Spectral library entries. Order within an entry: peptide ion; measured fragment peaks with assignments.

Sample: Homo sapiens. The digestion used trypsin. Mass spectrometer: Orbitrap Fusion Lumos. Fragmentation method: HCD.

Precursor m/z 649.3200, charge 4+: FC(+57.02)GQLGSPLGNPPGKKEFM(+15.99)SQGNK
[165.10,16]|[178.43,100]|[178.44,9]|[186.09,12] <int. GQ>|
[206.77,6]|[272.17,6]|[280.11,5] <a2>|[291.08,8]|
[299.17,6] <int. GQL>|[308.11,30] <b2>|[329.51,6]|[346.12,6] <int. C(+57.02)GQ>|
[365.13,6] <b3>|[375.67,7]|[426.20,6]|[488.58,18] <y13(3+)>|
[493.19,10] <b4>|[497.92,8]|[527.26,6]|[550.67,8]|
[606.27,10] <b5>|[610.31,8]|[612.80,7]|[615.65,35] <y17(3+)>|
[618.05,8]|[618.30,11]|[622.55,26]|[622.80,16]|
[641.31,8]|[644.66,9] <y18(3+)>|[645.57,9]|[663.67,14] <y19(3+)>|
[683.85,25] <y12(2+)>|[688.09,5]|[695.37,5]|[701.37,13] <y20(3+)>|
[732.32,7] <b7-H2O>|[732.37,59] <y13(2+)>|[739.05,6]|[745.87,7]|
[746.37,10]|[750.33,13] <b7>|[757.38,10]|[763.06,15] <y22(3+)>|
[763.73,19]|[777.89,7]|[780.88,6] <y14-NH3(2+)>|[789.39,14] <y14(2+)>|
[809.39,19] <y15-NH3(2+)>|[816.73,8]|[817.40,5]|[817.90,25] <y15(2+)>|
[818.41,32] <y15(2+) isotope>|[874.44,9] <y16(2+)>|[914.96,6]|[922.97,29] <y17(2+)>|
[923.47,37] <y17(2+) isotope>|[956.42,7] <y8>|[966.48,6] <y18(2+)>|[994.99,16] <y19(2+)>|
[995.50,25] <y19(2+) isotope>|[1050.97,5]|[1051.54,10] <y20(2+)>|[1052.54,14]
Confidence in the match: 99%